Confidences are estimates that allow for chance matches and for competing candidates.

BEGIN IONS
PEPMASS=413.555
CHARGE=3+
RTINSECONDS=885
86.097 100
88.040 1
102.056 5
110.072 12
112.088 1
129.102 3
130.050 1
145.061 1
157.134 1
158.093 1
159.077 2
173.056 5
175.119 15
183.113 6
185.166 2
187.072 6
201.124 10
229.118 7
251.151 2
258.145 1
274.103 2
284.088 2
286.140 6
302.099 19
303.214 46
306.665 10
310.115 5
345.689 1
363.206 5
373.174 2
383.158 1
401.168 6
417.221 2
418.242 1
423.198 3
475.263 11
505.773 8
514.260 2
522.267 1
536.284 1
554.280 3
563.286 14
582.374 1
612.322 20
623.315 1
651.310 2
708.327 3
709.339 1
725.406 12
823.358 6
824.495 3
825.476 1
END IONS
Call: IDGEVLHGDKR - very high, 99%
PTMs: none; Formula: C52H87N17O18; Calculated monoisotopic mass: 1237.6415 Da; Bonds covered: 9 of 10; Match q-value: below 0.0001; Protein match: Riboflavin biosynthesis protein (Pden_3662, A1B885); Organism: Paracoccus denitrificans; Order taken from the database: E4-V5
Labelled peaks: 86.097: imm(L/I); 88.040: imm(D); 102.056: imm(E); 110.072: imm(H); 112.088: imm(R-17); 145.061: internal DG-28; 158.093: y1-17; 159.077: internal GE-28; 173.056: internal DG; 175.119: y1; 187.072: internal GE; 201.124: a2; 229.118: b2; 251.151: internal LH; 258.145: a3; 284.088: internal DGE-18; 286.140: b3; 302.099: internal DGE; 303.214: y2; 306.665: y5^2+; 310.115: internal HGD; 363.206: y6^2+; 401.168: internal DGEV; 418.242: y3; 423.198: internal LHGD; 475.263: y4; 505.773: y9^2+; 554.280: y10-18^2+; 563.286: y10^2+; 612.322: y5; 725.406: y6

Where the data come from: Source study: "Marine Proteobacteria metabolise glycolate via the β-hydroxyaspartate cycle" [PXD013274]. Organism(s): Paracoccus denitrificans PD1222. Conditions of this sample: strain: PD1222; material: cells; time: mid-exponential phase; extract: SDS lysate, tryptic peptides (SP3). The sample was digested using trypsin. Run on Q Exactive.